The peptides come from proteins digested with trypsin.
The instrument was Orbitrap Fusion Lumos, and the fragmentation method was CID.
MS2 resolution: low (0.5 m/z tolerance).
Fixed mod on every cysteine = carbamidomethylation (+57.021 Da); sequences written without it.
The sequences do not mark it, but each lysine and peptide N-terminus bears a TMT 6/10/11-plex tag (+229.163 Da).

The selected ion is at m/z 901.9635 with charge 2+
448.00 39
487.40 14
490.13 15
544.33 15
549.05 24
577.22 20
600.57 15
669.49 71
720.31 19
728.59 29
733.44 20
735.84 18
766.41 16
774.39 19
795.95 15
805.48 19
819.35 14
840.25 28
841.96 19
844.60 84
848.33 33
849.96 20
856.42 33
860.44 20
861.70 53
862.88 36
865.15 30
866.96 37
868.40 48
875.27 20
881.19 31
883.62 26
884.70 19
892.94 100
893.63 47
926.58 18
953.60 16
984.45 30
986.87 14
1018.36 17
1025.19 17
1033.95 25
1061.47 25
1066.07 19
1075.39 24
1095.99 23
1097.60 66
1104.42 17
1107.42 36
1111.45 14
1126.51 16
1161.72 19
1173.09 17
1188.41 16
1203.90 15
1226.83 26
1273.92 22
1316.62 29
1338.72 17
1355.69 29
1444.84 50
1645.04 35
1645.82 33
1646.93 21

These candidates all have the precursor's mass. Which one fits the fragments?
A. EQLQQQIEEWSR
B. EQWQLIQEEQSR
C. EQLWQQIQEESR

Choose A, EQLQQQIEEWSR. Matching b and y ions: 15 for A, 3 for B and 5 for C.

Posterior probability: 0.99
Peak identities: 448.00 -> y3+, 487.40 -> b2+, 577.22 -> y4+, 600.57 -> b3+, 728.59 -> b4+, 819.35 -> y6+, 856.42 -> b5+, 892.94 -> precursor-H2O++, 984.45 -> b6+, 1075.39 -> y8+, 1097.60 -> b7+, 1226.83 -> b8+, 1316.62 -> y10+, 1338.72 -> b9-NH3+, 1355.69 -> b9+, 1444.84 -> y11+